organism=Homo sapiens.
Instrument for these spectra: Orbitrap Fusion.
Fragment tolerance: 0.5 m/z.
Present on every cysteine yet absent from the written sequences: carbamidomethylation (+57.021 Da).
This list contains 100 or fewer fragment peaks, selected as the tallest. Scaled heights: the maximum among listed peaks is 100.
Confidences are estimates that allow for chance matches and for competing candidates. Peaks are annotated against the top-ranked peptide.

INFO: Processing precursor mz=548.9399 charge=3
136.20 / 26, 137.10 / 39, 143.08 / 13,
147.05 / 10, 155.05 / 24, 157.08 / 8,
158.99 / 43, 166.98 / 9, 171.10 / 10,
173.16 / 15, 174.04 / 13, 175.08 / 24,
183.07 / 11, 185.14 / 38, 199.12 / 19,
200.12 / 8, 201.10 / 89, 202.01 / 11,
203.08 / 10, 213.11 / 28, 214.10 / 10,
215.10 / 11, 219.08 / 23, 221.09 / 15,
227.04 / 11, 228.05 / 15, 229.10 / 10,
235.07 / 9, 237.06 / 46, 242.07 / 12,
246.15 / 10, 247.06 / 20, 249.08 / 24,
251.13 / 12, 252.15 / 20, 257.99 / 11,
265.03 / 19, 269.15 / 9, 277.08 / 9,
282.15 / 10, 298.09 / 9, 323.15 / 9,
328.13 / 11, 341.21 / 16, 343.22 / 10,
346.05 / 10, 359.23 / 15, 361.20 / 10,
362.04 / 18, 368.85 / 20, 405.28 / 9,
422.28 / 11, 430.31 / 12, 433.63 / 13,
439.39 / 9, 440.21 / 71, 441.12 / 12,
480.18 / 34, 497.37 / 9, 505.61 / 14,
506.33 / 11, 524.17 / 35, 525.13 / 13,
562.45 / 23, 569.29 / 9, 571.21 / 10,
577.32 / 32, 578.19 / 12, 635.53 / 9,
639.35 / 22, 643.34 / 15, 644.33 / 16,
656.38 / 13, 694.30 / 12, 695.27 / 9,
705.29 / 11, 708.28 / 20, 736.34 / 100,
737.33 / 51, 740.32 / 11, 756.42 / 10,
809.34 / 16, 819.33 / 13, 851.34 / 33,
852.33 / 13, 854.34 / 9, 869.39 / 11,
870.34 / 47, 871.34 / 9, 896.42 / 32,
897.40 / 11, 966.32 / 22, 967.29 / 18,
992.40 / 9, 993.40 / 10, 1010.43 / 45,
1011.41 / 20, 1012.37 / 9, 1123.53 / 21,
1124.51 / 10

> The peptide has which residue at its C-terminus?
Arginine, R.

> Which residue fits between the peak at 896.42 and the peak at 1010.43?
Between the peaks lies a gap of 114.01, matching asparagine (N), for which the residue mass is 114.04.

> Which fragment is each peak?
* 185.14 = y1 +R(+10)
* 343.22 = y3 +GT
* 440.21 = y4 +P
* 577.32 = y5 +H
* 708.28 = y6 +M
* 809.34 = y7 +T
* 405.28 = y7^2+
* 896.42 = y8 +S
* 1010.43 = y9 +N
* 1123.53 = y10 +L
* 562.45 = y10^2+
* 694.30 = y12^2+ +TY
* 158.99 = b2 +SA
* 359.23 = b4 +VT
* 269.15 = y2-17
* 136.20 = immonium Y
* 441.12 = y4 M+1
* 578.19 = y5 M+1
* 897.40 = y8 M+1
* 1011.41 = y9 M+1
* 1124.51 = y10 M+1

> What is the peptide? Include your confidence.
1) SAVTYLNSTMHPGTR(+10): 0.99

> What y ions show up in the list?
y1, y3, y4, y5, y6, y7, y8, y9, y10 and y12.

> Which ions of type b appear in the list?
b2 and b4.